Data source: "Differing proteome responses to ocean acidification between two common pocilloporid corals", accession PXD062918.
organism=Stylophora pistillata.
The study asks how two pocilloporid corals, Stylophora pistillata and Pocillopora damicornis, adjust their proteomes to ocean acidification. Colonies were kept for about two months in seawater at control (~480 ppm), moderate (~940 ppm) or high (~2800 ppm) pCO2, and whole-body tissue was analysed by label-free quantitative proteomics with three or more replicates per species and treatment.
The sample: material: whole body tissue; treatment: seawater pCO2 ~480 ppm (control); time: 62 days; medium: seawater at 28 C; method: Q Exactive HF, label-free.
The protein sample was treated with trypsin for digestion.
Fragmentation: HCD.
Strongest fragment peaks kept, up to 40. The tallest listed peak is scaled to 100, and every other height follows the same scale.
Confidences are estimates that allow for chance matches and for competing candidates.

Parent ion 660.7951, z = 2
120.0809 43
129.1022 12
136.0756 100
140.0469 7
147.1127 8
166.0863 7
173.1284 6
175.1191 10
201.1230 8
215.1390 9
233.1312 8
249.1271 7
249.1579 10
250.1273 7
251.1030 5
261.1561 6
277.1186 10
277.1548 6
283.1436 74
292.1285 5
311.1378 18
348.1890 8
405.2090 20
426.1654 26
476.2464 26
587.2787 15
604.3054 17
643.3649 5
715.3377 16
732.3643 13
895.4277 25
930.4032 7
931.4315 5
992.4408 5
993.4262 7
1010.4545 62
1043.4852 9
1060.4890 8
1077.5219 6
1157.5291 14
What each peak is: 136.08 = imm. Y, 283.14 = a2, 1010.45 = y10, 120.08 = imm. F, 476.25 = y6, 426.17 = b3, 895.43 = y9, 405.21 = y5, 311.14 = b2, 604.31 = y7, 715.34 = y8-NH3, 587.28 = y7-NH3, 1157.53 = y11, 732.36 = y8, 129.10 = y1-H2O, 147.11 = y1, 348.19 = y4, 993.43 = y10-NH3, 261.16 = y3, 992.44 = y10-H2O, 292.13 = internal YQ
Suggested sequence: YFDYQQAGSGGK (prob. 0.99)
Modified residues: none
Mass error: -2.0 ppm
Intensity explained: 79%
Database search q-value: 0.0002
Source protein: Actin-related protein 2/3 complex subunit 2 (Arpc2, A0A2B4SEX2)
Order not shown by the fragments: none